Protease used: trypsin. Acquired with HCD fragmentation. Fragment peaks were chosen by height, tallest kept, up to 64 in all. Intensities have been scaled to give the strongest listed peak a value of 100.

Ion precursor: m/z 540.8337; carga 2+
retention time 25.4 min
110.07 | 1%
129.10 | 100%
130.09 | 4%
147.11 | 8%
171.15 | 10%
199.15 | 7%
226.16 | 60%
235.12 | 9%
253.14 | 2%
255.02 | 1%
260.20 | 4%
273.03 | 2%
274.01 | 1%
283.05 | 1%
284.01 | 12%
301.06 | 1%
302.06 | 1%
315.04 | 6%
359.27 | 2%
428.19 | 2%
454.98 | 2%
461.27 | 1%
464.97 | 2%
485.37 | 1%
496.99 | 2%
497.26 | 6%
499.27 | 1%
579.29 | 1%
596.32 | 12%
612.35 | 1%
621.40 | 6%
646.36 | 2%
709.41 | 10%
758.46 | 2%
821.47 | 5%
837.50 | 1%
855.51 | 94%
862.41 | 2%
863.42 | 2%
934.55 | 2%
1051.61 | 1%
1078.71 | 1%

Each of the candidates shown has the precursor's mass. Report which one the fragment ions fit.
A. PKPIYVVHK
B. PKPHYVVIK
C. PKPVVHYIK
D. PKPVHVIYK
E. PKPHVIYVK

B (PKPHYVVIK). Matched b and y ion counts: 5 for A, 9 for B, 7 for C, 5 for D and 6 for E.

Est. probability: 99%
Fragment matches:
129.10: y1-H2O
855.51: y7
226.16: b2
596.32: internal PHYVV
171.15: internal VV-CO
709.41: internal PHYVVI
235.12: internal PH
147.11: y1
199.15: internal VV
621.40: y5
497.26: internal PHYV
821.47: b7
260.20: y2
130.09: y1-NH3
934.55: b8
758.46: y6
359.27: y3
499.27: internal HYVV
110.07: imm H